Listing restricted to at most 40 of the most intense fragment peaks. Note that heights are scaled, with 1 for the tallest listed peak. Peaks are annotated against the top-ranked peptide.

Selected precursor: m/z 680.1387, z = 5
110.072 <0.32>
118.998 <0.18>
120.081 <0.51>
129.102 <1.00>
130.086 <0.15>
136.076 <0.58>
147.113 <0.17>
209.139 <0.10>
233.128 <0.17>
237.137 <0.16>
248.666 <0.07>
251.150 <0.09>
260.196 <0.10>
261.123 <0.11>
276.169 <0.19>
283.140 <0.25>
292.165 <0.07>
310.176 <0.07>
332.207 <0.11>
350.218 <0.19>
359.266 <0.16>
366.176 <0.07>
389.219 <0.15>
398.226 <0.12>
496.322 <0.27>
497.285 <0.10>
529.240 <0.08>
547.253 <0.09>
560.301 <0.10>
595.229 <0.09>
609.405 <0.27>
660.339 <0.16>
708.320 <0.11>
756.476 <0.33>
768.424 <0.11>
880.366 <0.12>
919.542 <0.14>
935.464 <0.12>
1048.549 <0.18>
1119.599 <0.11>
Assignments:
147.113 → y1 +K
260.196 → y2 +L
359.266 → y3 +V
496.322 → y4 +H
248.666 → y4++
609.405 → y5 +I
756.476 → y6 +F
919.542 → y7 +Y
129.102 → y1-H2O
130.086 → y1-NH3
595.229 → b5-H2O
708.320 → b6-H2O
880.366 → b8-H2O
233.128 → internal-PY-CO
251.150 → internal-IH
261.123 → internal-PY
276.169 → internal-FK
283.140 → internal-PGQ
292.165 → internal-YK
350.218 → internal-IHV
389.219 → internal-KPY
497.285 → internal-FIHV
547.253 → internal-PGQTY
110.072 → Imm-H
120.081 → Imm-F
136.076 → Imm-Y
Proposed sequence: C[+57.0215]Q[+0.9840]HSVLGDFKPYKPGQTYIPC[+57.0215]YFIHVLK [toss-up] or C[+57.0215]QHSVLGDFKPYKPGQ[+0.9840]TYIPC[+57.0215]YFIHVLK [long shot] or C[+57.0215]QHSVLGDFKPYKPGQTYIPC[+57.0215]YFIHVLK as its M+1 isotope [long shot]
Protein match: Glycine N-methyltransferase (GNMT, Q14749); Organism: Homo sapiens; Measured neutral mass: 3395.657 Da

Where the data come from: The sample was taken from Homo sapiens. Digestion protease: trypsin. Ion dissociation was performed by HCD.